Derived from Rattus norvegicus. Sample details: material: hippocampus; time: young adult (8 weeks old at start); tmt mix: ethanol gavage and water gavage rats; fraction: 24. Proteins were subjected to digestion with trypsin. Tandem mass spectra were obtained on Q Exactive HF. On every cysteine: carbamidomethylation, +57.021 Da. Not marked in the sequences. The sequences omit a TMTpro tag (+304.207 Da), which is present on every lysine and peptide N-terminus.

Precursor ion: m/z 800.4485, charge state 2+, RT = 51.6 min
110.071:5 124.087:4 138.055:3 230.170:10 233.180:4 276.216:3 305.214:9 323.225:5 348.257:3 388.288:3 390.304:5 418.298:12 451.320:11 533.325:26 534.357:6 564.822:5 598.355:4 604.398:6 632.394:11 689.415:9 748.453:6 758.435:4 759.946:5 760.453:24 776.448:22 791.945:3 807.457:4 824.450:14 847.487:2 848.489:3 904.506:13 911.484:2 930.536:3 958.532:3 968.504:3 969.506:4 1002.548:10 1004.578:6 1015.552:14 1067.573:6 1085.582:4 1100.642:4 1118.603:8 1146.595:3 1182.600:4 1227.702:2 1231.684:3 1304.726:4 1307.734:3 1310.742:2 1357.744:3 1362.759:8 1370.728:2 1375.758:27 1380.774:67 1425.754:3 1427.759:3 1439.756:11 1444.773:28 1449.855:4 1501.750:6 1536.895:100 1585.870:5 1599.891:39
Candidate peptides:
* LDVGSPEM[+15.9949]K - firm
Explained intensity: 41%; Backbone bonds with an ion: 7 of 8; From protein: B-cell receptor-associated protein (Bcap31, A0A0G2JXK2); Species: Rattus norvegicus; Residues whose order the peaks leave open: P6-E7
Assigned peaks: 1599.891 precursor, 533.325 b2, 760.453 y4-CH4SO, 776.448 b5, 824.450 y4, 904.506 y6-CH4SO, 418.298 b1, 451.320 y1, 632.394 b3, 1002.548 b7, 305.214 intact tag, 689.415 b4, 1118.603 y8-CH4SO, 748.453 a5, 534.357 y2-CH4SO, 604.398 a3, 1067.573 y7, 390.304 a1, 758.435 b5-H2O, 1085.582 b8-CH4SO, 1182.600 y8, 598.355 y2, 968.504 y6, 847.487 y5-CH4SO, 911.484 y5